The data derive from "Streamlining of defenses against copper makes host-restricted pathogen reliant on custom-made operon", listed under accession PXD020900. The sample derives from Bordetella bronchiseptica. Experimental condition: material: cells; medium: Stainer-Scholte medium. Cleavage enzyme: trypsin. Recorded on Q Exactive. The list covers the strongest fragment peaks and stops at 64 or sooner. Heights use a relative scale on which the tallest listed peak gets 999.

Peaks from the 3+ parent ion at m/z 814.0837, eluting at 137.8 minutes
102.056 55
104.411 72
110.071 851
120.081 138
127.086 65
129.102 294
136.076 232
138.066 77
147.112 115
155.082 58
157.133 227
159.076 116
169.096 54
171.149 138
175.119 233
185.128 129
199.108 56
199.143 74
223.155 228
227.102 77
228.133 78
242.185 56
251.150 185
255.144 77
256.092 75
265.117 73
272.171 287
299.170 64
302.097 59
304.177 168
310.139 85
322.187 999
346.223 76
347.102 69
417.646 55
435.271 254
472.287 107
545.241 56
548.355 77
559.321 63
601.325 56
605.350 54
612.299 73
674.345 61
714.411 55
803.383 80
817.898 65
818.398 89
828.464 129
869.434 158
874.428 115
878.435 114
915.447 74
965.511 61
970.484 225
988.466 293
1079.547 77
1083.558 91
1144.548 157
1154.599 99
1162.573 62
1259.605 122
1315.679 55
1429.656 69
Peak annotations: y1+ = 175.119; y2+ = 272.171; y4+ = 472.287; y5+ = 601.325; y6+ = 714.411; y7+ = 828.464; y8+ = 965.511; y9+ = 1079.547; y14++ = 817.898; b2+ = 185.128; b3+ = 322.187; b4+ = 435.271; b5+ = 548.355; y2-NH3+ = 255.144; y4-NH3++ = 228.133; b3-H2O+ = 304.177; a2+ = 157.133; int. GP-CO = 127.086; int. GP = 155.082; int. LH-CO = 223.155; int. LH = 251.150; int. PPD = 310.139; imm. E = 102.056; imm. H = 110.071; y14++ iso1 = 818.398
Peptide call: ALHILNSGPPDVM(ox)NHNLETVPR [99%]
Modified residues: oxidation on M13
Error: -1.5 ppm
Explained intensity: 54%
Backbone bonds with an ion: 13 of 21
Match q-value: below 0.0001
From protein: Lipoyl synthase (lipA, Q7WR00)
Location: 191-212
Organism: Bordetella bronchiseptica
Observed mass: 2439.229 Da
Order not shown by the fragments: A1-L2, N6-G8, P9-M13, T19-V20